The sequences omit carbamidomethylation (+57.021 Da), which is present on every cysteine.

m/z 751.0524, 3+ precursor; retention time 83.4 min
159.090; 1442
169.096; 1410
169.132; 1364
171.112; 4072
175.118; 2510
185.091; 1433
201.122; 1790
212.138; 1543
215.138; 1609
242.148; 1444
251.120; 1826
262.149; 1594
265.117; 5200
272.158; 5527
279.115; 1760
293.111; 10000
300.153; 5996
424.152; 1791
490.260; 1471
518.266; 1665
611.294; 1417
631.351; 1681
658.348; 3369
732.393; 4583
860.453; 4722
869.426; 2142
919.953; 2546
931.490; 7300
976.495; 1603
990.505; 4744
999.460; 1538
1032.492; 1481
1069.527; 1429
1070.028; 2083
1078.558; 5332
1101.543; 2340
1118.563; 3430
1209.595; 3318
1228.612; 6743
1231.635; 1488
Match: LGELTMQLHPVAESSPAGGQTK (0.90)
Mods: none; Chemical formula: C96H159N27O33S; Mass error: +1.7 ppm; Intensity explained: 32%; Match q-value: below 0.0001; From protein: Chromosome 17 open reading frame 49 (C17orf49, A0A671XHL4); Location: 22-43
Labelled peaks:
171.112 b2
272.158 a3
300.153 b3
490.260 y5
658.348 y7
869.426 y17²⁺
919.953 y18²⁺
976.495 y19²⁺
1032.492 y11
1069.527 y21²⁺
1070.028 y21²⁺ isotope
1228.612 y13
Likely co-fragmented peptide: YEMFAQTLQQSR (2+, m/z 751.36): y1 175.118, y2 262.149, b2 293.111, b3 424.152, y4 518.266, y5 631.351, y6 732.393, y7 860.453, y8 931.490, y9 1078.558, y10 1209.595

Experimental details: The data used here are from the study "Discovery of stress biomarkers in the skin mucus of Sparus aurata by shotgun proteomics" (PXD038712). The sample was prepared from Sparus aurata. Skin mucus diluted, solubilised with DTT/EDTA buffer, cleaned up with a 2D clean-up kit, SP3 preparation, trypsin/LysC digestion; nanoLC C18 (50 cm) on Q Exactive, positive DDA top-10 HCD. Conditions of this sample: material: skin mucus; treatment: repeated net-handling. Enzyme: trypsin. Data were collected on Q Exactive.